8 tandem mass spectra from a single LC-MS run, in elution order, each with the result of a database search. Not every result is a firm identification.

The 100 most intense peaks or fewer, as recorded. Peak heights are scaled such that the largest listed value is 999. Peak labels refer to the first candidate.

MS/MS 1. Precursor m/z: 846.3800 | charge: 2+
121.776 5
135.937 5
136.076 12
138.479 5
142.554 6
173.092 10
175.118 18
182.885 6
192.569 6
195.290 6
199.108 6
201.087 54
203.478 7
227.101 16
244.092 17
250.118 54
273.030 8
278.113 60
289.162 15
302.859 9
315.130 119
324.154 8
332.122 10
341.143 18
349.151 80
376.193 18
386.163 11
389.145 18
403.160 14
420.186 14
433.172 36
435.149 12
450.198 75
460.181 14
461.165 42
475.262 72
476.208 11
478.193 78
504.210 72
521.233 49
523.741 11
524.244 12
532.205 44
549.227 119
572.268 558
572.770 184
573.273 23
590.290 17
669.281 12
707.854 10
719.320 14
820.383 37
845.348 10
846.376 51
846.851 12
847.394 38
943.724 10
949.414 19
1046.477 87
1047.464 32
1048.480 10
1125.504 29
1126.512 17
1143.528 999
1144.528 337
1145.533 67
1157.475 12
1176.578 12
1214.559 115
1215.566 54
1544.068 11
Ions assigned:
175.118	y1 +R
289.162	y2 +N
376.193	y3 +S
475.262	y4 +V
590.290	y5 +D
820.383	y7 +TE
949.414	y8 +E
1046.477	y9 +P
523.741	y9^2
1143.528	y10 +P
572.268	y10^2
1214.559	y11 +A
201.087	b2 +AE
315.130	b3 +N
478.193	b4 +Y
549.227	b5 +A
1125.504	y10-H2O
460.181	b4-H2O
461.165	b4-NH3
532.205	b5-NH3
173.092	a2
450.198	a4
521.233	a5
846.376	precursor^2
199.108	internal PE-CO
227.101	internal PE
244.092	internal EN
250.118	internal NY-CO
278.113	internal NY
324.154	internal PPE
349.151	internal NYA
136.076	imm(Y)
524.244	y9^2 isotope
572.770	y10^2 isotope
573.273	y10^2 2nd isotope
1126.512	y10-H2O isotope
1144.528	y10 isotope
1145.533	y10 2nd isotope
1215.566	y11 isotope
Putative peptide: AENYAPPETEDVSNR
Chance of being right: 0.99
Measured neutral mass: 1690.745 Da

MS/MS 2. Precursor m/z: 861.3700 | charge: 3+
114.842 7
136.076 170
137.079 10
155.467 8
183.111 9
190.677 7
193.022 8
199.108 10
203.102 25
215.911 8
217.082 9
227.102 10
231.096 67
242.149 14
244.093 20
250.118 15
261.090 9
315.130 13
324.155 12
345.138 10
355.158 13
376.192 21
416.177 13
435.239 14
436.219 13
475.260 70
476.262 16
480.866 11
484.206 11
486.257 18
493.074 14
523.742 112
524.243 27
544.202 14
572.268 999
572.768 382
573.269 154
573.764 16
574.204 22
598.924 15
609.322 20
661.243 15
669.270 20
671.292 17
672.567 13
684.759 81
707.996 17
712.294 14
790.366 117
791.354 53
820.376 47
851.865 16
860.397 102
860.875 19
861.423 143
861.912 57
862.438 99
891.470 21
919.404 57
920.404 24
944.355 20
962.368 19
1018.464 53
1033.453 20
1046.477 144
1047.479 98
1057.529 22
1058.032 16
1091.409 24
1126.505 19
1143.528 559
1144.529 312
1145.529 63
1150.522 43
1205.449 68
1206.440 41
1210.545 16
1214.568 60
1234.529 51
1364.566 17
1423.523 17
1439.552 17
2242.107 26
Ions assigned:
376.192	y3 +SNR
475.260	y4 +V
820.376	y7 +TED
1046.477	y9 +PE
523.742	y9^2
1143.528	y10 +P
572.268	y10^2
1214.568	y11 +A
231.096	b2 +TE
345.138	b3 +N
574.204	b5 +ND
661.243	b6 +S
962.368	b9 +ETA
1091.409	b10 +E
1205.449	b11 +N
1439.552	b13 +YA
1126.505	y10-NH3
944.355	b9-H2O
203.102	a2
199.108	internal PE-CO
217.082	internal SE
227.102	internal PE
244.093	internal EN
315.130	internal AEN
324.155	internal PPE
416.177	internal TAEN
669.270	internal PPETED
136.076	imm(Y)
137.079	imm(Y) isotope
476.262	y4 isotope
524.243	y9^2 isotope
572.768	y10^2 isotope
573.269	y10^2 2nd isotope
1047.479	y9 isotope
1144.529	y10 isotope
1145.529	y10 2nd isotope
Putative peptide: TENNDSETAENYAPPETEDVSNR
Chance of being right: 0.99
Measured neutral mass: 2581.088 Da

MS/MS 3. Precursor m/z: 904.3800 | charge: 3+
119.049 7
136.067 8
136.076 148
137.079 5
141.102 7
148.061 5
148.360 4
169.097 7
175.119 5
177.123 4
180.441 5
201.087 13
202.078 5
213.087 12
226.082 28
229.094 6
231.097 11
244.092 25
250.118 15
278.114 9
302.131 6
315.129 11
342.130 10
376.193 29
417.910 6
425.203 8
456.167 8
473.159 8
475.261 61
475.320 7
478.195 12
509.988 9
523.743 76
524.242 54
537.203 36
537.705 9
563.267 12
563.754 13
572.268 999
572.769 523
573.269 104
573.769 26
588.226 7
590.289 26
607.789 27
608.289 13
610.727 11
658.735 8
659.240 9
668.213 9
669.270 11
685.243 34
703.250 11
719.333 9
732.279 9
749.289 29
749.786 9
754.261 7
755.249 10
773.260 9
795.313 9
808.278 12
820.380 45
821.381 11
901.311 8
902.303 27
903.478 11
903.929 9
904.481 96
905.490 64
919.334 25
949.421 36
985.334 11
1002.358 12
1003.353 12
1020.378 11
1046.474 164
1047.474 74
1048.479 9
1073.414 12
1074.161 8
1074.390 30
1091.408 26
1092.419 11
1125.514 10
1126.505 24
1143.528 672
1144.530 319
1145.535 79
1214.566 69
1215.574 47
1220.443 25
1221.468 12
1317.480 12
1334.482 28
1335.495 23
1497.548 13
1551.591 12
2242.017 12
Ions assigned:
175.119	y1 +R
376.193	y3 +SN
475.261	y4 +V
590.289	y5 +D
719.333	y6 +E
820.380	y7 +T
949.421	y8 +E
1046.474	y9 +P
523.743	y9^2
1143.528	y10 +P
572.268	y10^2
1214.566	y11 +A
607.789	y11^2
231.097	b2 +ET
588.226	b5 +ENN
703.250	b6 +D
919.334	b8 +SE
1020.378	b9 +T
1091.408	b10 +A
1220.443	b11 +E
1497.548	b13 +NY
1125.514	y10-H2O
1126.505	y10-NH3
563.267	y10-H2O^2
563.754	y10-NH3^2
213.087	b2-H2O
342.130	b3-H2O
456.167	b4-H2O
685.243	b6-H2O
773.260	b7-NH3
901.311	b8-H2O
902.303	b8-NH3
1002.358	b9-H2O
1003.353	b9-NH3
1074.390	b10-NH3
1317.480	b12-NH3
141.102	internal AP-CO
169.097	internal AP
201.087	internal AE
226.082	internal EN-H2O
229.094	internal NN
244.092	internal EN
250.118	internal NY-CO
278.114	internal NY
315.129	internal AEN
425.203	internal PPET
473.159	internal ENND
478.195	internal AENY
669.270	internal PPETED
136.076	imm(Y)
137.079	imm(Y) isotope
524.242	y9^2 isotope
572.769	y10^2 isotope
573.269	y10^2 2nd isotope
573.769	y10^2 3rd isotope
608.289	y11^2 isotope
821.381	y7 isotope
1047.474	y9 isotope
1048.479	y9 2nd isotope
1092.419	b10 isotope
1144.530	y10 isotope
1145.535	y10 2nd isotope
1215.574	y11 isotope
Putative peptide: ETENNDSETAENYAPPETEDVSNR
Chance of being right: 0.99
Measured neutral mass: 2710.118 Da

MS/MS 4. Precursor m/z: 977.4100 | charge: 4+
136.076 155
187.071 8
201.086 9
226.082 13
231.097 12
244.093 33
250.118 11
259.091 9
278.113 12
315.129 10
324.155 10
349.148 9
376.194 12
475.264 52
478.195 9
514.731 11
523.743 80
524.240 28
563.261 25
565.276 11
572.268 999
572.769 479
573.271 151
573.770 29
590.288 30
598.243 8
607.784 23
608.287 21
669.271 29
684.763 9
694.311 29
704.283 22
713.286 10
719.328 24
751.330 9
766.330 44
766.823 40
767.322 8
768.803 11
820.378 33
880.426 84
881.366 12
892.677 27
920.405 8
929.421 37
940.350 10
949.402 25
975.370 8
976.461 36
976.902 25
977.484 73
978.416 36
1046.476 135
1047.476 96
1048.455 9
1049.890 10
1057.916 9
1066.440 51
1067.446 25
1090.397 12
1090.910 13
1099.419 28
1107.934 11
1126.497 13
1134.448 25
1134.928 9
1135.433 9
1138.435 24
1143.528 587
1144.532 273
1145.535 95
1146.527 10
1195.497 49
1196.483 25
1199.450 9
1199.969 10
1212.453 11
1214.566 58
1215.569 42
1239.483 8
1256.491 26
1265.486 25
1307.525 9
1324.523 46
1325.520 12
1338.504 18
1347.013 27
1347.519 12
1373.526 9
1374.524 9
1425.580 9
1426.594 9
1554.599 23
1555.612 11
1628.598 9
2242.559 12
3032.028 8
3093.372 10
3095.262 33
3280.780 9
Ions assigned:
376.194	y3 +SNR
475.264	y4 +V
590.288	y5 +D
719.328	y6 +E
820.378	y7 +T
1046.476	y9 +PE
523.743	y9^2
1143.528	y10 +P
572.268	y10^2
1214.566	y11 +A
607.784	y11^2
187.071	b2 +DA
244.093	b3 +G
565.276	b6 +LAH
694.311	b7 +E
751.330	b8 +G
1066.440	b11 +EGE
1195.497	b12 +E
598.243	b12^2
1324.523	b13 +E
1425.580	b14 +T
713.286	b14^2
1554.599	b15 +E
1107.934	b21^2
514.731	y9-H2O^2
1126.497	y10-NH3
563.261	y10-H2O^2
226.082	b3-H2O
704.283	b14-H2O^2
768.803	b15-H2O^2
940.350	b18-H2O^2
1099.419	b21-NH3^2
1134.448	b22-H2O^2
1134.928	b22-NH3^2
1199.450	b23-NH3^2
1256.491	b24-NH3^2
1373.526	b26-NH3^2
201.086	internal AE
231.097	internal ET
250.118	internal NY-CO
259.091	internal EE
278.113	internal NY
315.129	internal AEN
324.155	internal PPE
349.148	internal NYA
478.195	internal AENY
669.271	internal PPETED
136.076	imm(Y)
524.240	y9^2 isotope
572.769	y10^2 isotope
573.271	y10^2 2nd isotope
573.770	y10^2 3rd isotope
608.287	y11^2 isotope
1047.476	y9 isotope
1067.446	b11 isotope
1135.433	b22-NH3^2 isotope
1144.532	y10 isotope
1145.535	y10 2nd isotope
1215.569	y11 isotope
1325.520	b13 isotope
1426.594	b14 isotope
1555.612	b15 isotope
Putative peptide: DAGLAHEGEGEEETENNDSETAENYAPPETEDVSNR selected as M+1
Chance of being right: 0.50
Other contenders: DAGLAHEGEGEEETENNDSETAEN(deam)YAPPETEDVSNR (confidence 0.25); DAGLAHEGEGEEETENN(deam)DSETAENYAPPETEDVSNR (confidence 0.10); DAGLAHEGEGEEETEN(deam)NDSETAENYAPPETEDVSNR (confidence 0.05)
Measured neutral mass: 3905.611 Da (M+1 peak)

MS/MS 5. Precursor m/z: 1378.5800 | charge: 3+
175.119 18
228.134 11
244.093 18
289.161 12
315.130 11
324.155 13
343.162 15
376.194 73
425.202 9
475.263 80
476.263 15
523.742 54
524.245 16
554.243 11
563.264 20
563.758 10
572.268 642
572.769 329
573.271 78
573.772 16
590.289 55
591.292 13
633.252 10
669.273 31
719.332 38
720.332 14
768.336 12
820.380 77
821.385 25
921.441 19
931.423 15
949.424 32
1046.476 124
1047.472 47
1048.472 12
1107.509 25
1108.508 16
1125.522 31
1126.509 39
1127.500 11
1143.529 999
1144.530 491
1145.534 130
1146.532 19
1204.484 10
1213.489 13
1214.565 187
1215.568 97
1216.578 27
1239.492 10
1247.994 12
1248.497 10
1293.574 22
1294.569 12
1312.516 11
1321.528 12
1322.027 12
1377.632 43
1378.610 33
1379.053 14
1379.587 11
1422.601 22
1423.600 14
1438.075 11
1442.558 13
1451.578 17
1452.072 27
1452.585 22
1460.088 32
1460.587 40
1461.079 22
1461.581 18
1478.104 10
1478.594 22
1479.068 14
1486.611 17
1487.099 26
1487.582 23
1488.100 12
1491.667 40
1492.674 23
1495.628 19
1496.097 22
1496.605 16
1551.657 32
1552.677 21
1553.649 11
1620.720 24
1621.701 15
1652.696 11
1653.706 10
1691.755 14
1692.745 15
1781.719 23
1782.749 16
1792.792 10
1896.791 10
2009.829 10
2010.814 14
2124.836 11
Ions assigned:
175.119	y1 +R
289.161	y2 +N
376.194	y3 +S
475.263	y4 +V
590.289	y5 +D
719.332	y6 +E
820.380	y7 +T
949.424	y8 +E
1046.476	y9 +P
523.742	y9^2
1143.529	y10 +P
572.268	y10^2
1214.565	y11 +A
1491.667	y13 +NY
1620.720	y14 +E
1691.755	y15 +A
1792.792	y16 +T
228.134	b2 +VQ
343.162	b3 +D
921.441	b9
1107.509	b11 +GE
1293.574	b13 +GE
1422.601	b14 +E
1551.657	b15 +E
1652.696	b16 +T
2009.829	b19 +ENN
1321.528	b25^2
1460.088	b27^2 +NY
1125.522	y10-H2O
1126.509	y10-NH3
563.264	y10-H2O^2
563.758	y10-NH3^2
1312.516	b25-H2O^2
1486.611	b28-H2O^2
244.093	internal QD
315.130	internal QDA
324.155	internal PPE
425.202	internal PPET
554.243	internal PPETE
669.273	internal PPETED
476.263	y4 isotope
524.245	y9^2 isotope
572.769	y10^2 isotope
573.271	y10^2 2nd isotope
573.772	y10^2 3rd isotope
591.292	y5 isotope
720.332	y6 isotope
821.385	y7 isotope
1047.472	y9 isotope
1048.472	y9 2nd isotope
1108.508	b11 isotope
1144.530	y10 isotope
1145.534	y10 2nd isotope
1146.532	y10 3rd isotope
1215.568	y11 isotope
1216.578	y11 2nd isotope
1294.569	b13 isotope
1322.027	b25^2 isotope
1423.600	b14 isotope
1460.587	b27^2 isotope
1461.079	b27^2 2nd isotope
1461.581	b27^2 3rd isotope
1492.674	y13 isotope
1653.706	b16 isotope
1692.745	y15 isotope
Putative peptide: VQDAGLAHEGEGEEETENNDSETAENYAPPETEDVSNR selected as M+1
Chance of being right: 0.75
Other contenders: VQDAGLAHEGEGEEETEN(deam)NDSETAENYAPPETEDVSNR (confidence 0.05); VQDAGLAHEGEGEEETENN(deam)DSETAENYAPPETEDVSNR (confidence 0.05)
Measured neutral mass: 4132.718 Da (M+1 peak)

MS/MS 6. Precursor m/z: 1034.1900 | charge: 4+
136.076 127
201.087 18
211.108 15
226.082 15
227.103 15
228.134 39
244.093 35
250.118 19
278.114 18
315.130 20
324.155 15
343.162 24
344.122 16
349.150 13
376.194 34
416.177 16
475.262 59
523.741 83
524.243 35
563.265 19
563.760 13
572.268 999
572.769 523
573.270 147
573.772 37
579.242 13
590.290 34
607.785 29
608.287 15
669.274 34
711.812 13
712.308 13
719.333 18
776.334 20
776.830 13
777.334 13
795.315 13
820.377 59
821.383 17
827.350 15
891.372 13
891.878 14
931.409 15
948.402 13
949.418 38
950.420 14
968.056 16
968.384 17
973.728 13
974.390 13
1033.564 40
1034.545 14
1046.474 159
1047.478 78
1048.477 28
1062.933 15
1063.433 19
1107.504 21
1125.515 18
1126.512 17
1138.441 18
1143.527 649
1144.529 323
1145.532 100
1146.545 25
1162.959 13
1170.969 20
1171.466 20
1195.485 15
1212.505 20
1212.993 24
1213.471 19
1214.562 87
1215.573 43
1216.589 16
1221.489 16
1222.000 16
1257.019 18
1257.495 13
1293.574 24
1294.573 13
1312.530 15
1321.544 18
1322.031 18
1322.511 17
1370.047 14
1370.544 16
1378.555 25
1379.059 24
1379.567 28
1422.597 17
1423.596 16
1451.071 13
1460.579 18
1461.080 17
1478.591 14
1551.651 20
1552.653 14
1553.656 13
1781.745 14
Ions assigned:
376.194	y3 +SNR
475.262	y4 +V
590.290	y5 +D
719.333	y6 +E
820.377	y7 +T
949.418	y8 +E
1046.474	y9 +P
523.741	y9^2
1143.527	y10 +P
572.268	y10^2
1214.562	y11 +A
607.785	y11^2
228.134	b2 +VQ
343.162	b3 +D
1107.504	b11
1293.574	b13 +GE
711.812	b14^2 +E
1551.651	b15 +E
776.334	b15^2
1781.745	b17 +TE
891.372	b17^2
948.402	b18^2 +N
1062.933	b20^2 +ND
1170.969	b22^2 +SE
1221.489	b23^2 +T
1257.019	b24^2 +A
1321.544	b25^2 +E
1378.555	b26^2 +N
931.409	y8-H2O
1125.515	y10-H2O
563.265	y10-H2O^2
563.760	y10-NH3^2
211.108	b2-NH3
1312.530	b25-H2O^2
1451.071	b27-H2O^2
201.087	internal AE
227.103	internal PE
244.093	internal QD
250.118	internal NY-CO
278.114	internal NY
315.130	internal QDA
324.155	internal PPE
344.122	internal NND
349.150	internal NYA
416.177	internal TAEN
669.274	internal PPETED
136.076	imm(Y)
524.243	y9^2 isotope
572.769	y10^2 isotope
573.270	y10^2 2nd isotope
573.772	y10^2 3rd isotope
608.287	y11^2 isotope
712.308	b14^2 isotope
776.830	b15^2 isotope
777.334	b15^2 2nd isotope
821.383	y7 isotope
891.878	b17^2 isotope
950.420	y8 isotope
1047.478	y9 isotope
1048.477	y9 2nd isotope
1063.433	b20^2 isotope
1126.512	y10-H2O isotope
1144.529	y10 isotope
1145.532	y10 2nd isotope
1171.466	b22^2 isotope
1215.573	y11 isotope
1222.000	b23^2 isotope
1294.573	b13 isotope
1379.059	b26^2 isotope
1379.567	b26^2 2nd isotope
1552.653	b15 isotope
1553.656	b15 2nd isotope
Putative peptide: VQDAGLAHEGEGEEETENNDSETAENYAPPETEDVSNR selected as M+1
Chance of being right: 0.90
Measured neutral mass: 4132.731 Da (M+1 peak)

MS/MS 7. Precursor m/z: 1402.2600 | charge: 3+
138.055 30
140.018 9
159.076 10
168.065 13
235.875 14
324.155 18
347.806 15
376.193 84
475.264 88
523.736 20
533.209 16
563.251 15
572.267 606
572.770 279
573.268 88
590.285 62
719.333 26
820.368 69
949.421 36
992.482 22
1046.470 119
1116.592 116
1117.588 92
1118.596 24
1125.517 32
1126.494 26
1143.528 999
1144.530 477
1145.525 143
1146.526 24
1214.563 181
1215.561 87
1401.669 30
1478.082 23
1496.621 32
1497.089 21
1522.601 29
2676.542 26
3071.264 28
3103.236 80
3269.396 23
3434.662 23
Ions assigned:
376.193	y3 +SNR
475.264	y4 +V
590.285	y5 +D
719.333	y6 +E
820.368	y7 +T
949.421	y8 +E
1046.470	y9 +P
523.736	y9^2
1143.528	y10 +P
572.267	y10^2
1214.563	y11 +A
992.482	b10
1125.517	y10-H2O
1126.494	y10-NH3
563.251	y10-H2O^2
1522.601	b29-NH3^2
324.155	internal PPE
572.770	y10^2 isotope
573.268	y10^2 2nd isotope
1144.530	y10 isotope
1145.525	y10 2nd isotope
1146.526	y10 3rd isotope
1215.561	y11 isotope
Putative peptide: AVQDAGLAHEGEGEEETENNDSETAENYAPPETEDVSNR selected as M+1
Chance of being right: 0.65
Other contenders: AVQDAGLAHEGEGEEETENN(deam)DSETAENYAPPETEDVSNR (confidence 0.10); AVQDAGLAHEGEGEEETEN(deam)NDSETAENYAPPETEDVSNR (confidence 0.10); AVQDAGLAHEGEGEEETENNDSETAEN(deam)YAPPETEDVSNR (confidence 0.05)
Measured neutral mass: 4203.758 Da (M+1 peak)

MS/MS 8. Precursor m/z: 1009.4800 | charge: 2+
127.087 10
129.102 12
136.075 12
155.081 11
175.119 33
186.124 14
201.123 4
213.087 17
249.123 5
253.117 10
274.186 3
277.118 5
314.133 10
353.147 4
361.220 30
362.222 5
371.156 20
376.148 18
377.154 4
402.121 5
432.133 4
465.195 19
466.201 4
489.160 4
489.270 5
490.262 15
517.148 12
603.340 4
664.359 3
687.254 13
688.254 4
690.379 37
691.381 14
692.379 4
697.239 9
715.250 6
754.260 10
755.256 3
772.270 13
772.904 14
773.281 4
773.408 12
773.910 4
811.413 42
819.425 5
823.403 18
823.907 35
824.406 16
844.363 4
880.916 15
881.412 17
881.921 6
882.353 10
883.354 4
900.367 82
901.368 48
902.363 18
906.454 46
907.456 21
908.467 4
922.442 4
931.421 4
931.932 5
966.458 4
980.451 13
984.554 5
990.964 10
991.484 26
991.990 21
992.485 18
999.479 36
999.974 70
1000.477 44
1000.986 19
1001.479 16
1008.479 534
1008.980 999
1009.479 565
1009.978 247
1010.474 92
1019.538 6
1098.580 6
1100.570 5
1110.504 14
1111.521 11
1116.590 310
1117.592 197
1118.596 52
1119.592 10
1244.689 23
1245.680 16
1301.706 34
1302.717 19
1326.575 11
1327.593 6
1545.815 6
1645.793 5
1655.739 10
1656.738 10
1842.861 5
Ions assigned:
175.119	y1 +R
274.186	y2 +V
361.220	y3 +S
490.262	y4 +E
690.379	y6 +SL
819.425	y7 +E
906.454	y8 +S
1019.538	y9 +I
1116.590	y10 +P
1244.689	y11 +K
1301.706	y12 +G
772.904	y14^2 +GW
314.133	b3 +PTD
1098.580	y10-H2O
186.124	internal GK
201.123	internal IS
362.222	y3 isotope
691.381	y6 isotope
692.379	y6 2nd isotope
773.408	y14^2 isotope
773.910	y14^2 2nd isotope
907.456	y8 isotope
908.467	y8 2nd isotope
1117.592	y10 isotope
1118.596	y10 2nd isotope
1119.592	y10 3rd isotope
1302.717	y12 isotope
Putative peptide: PTDC(cam)GWGKPISESLESVR
Chance of being right: 0.98
Measured neutral mass: 2016.945 Da

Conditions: Biological source: Homo sapiens. Method used for fragmentation: HCD.